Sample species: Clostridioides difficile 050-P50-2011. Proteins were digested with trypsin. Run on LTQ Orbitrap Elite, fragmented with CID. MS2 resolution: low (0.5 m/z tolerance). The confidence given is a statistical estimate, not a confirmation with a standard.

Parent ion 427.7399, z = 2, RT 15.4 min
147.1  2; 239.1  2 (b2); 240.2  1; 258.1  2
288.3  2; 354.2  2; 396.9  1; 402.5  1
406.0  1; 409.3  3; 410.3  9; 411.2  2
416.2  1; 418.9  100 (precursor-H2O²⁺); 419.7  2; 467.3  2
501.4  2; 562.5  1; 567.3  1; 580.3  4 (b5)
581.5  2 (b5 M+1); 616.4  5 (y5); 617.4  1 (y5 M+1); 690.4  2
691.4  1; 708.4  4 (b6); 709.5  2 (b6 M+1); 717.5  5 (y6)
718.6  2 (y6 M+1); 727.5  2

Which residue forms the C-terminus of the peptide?
That is lysine (K).

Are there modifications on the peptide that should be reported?
Negative.

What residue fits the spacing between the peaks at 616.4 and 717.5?
The separation is 101.1, consistent with threonine (T) at residue mass 101.0.

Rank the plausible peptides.
HTDIIQK
Probability correct: 0.99

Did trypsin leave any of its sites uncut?
Zero.

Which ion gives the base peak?
You are looking at precursor-H2O²⁺ at m/z 418.9, which corresponds to the whole peptide after loss of water.

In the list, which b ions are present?
b2, b5 and b6.

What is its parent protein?
Methionine--tRNA ligase (metG, A0AB74R6E0), residues 101 to 107 (shared; other genes: 1).